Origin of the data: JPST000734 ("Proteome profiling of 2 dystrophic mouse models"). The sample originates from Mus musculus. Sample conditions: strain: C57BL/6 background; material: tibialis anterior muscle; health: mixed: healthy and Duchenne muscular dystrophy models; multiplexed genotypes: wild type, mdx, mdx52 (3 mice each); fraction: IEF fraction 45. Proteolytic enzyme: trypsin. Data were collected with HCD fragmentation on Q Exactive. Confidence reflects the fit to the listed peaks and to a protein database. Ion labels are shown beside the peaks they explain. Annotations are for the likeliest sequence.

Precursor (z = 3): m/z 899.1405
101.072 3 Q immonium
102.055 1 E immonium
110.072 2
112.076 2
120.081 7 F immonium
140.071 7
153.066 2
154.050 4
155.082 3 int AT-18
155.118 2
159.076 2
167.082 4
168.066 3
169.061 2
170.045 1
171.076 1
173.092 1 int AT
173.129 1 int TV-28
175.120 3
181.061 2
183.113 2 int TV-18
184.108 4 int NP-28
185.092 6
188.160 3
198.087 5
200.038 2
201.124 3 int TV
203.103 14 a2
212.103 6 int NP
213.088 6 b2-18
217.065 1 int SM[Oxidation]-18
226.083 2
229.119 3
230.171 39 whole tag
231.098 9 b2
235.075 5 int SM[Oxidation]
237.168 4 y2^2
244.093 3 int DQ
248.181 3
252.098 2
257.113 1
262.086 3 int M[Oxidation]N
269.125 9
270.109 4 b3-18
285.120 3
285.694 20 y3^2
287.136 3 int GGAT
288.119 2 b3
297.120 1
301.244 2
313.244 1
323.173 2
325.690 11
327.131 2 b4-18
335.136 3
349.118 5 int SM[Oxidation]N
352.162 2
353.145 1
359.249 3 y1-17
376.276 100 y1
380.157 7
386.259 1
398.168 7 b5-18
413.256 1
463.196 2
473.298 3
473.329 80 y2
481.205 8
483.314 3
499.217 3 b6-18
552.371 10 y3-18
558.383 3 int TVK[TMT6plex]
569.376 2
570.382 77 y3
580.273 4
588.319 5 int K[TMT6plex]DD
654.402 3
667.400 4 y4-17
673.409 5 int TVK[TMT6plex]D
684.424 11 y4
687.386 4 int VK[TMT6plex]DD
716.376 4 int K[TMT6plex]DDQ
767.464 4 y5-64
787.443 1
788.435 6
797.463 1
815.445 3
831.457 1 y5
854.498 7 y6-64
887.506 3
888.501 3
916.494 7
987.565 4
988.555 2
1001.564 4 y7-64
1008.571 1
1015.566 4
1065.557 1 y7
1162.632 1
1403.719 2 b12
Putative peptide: TEGGATVTVK[TMT6plex]DDQVFSM[Oxidation]NPPK[TMT6plex]
Confidence: fairly confident, 90%
Modifications: a TMT 6/10/11-plex tag on K10, oxidation on M17 and a TMT 6/10/11-plex tag on K21 | Elemental formula: C111[13C]8H193N27[15N]2O39S | Monoisotopic mass: 2694.3940 Da | Mass error: +2.1 ppm | Bonds covered: 9 of 20 | From protein: Myosin-4 (Myh4, Q5SX39) | Precursor neutral mass: 2694.400 Da | Residues the ladder does not order: T1-E2, G4-D12, Q13-V14, F15-S16